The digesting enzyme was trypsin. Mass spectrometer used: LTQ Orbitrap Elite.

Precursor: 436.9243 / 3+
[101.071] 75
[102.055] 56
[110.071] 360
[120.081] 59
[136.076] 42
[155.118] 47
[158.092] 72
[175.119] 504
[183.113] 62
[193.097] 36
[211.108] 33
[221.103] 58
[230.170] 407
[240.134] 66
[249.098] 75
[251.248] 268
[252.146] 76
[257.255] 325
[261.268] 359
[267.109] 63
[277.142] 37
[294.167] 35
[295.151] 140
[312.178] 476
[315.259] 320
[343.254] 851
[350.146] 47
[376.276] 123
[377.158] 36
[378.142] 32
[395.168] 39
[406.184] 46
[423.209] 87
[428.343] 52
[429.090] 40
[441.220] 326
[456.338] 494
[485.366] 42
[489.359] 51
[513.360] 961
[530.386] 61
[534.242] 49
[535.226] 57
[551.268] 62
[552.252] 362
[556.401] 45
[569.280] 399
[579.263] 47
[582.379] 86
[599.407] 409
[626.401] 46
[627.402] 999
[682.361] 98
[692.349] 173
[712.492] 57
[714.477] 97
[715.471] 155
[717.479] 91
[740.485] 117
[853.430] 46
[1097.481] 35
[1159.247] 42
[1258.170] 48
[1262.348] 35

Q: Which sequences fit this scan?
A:
1) [+229.1629]-LLGNLQEHR | near certain, 99%

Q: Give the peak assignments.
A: 175.12 y1 | 312.18 y2 | 441.22 y3 | 569.28 y4 | 682.36 y5 | 853.43 y7 | 343.25 b1 | 456.34 b2 | 513.36 b3 | 627.40 b4 | 740.49 b5 | 158.09 y1-NH3 | 294.17 y2-H2O | 295.15 y2-NH3 | 423.21 y3-H2O | 551.27 y4-H2O | 552.25 y4-NH3 | 315.26 a1 | 428.34 a2 | 485.37 a3 | 599.41 a4 | 712.49 a5 | 249.10 int EH-H2O | 267.11 int EH | 377.16 int QEH-H2O | 395.17 int QEH | 101.07 Imm-Q | 102.06 Imm-E | 110.07 Imm-H | 230.17 whole tag